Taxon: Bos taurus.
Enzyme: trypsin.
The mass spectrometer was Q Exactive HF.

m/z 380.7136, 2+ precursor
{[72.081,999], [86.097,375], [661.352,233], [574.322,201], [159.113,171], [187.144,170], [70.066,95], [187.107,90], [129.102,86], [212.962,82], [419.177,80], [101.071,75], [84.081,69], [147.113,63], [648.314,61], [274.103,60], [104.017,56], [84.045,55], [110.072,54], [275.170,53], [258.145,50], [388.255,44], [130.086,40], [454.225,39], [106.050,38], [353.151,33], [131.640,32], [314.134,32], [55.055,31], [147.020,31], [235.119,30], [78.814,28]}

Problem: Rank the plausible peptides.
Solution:
  VSGEIQK | 0.98

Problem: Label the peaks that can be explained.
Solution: 72.08 = V immonium, 84.05 = E-H2O immonium, 84.08 = K-NH3 immonium, 86.10 = L/I immonium, 101.07 = Q immonium, 129.10 = y1-H2O+, 130.09 = y1-NH3+, 147.11 = y1+, 159.11 = a2+, 187.11 = b2+, 258.15 = y2-NH3+, 274.10 = int SGE, 275.17 = y2+, 388.26 = y3+, 574.32 = y5+, 661.35 = y6+

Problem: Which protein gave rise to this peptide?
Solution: 14 kDa phosphohistidine phosphatase (PHPT1, Q32PA4), residues 60 to 66.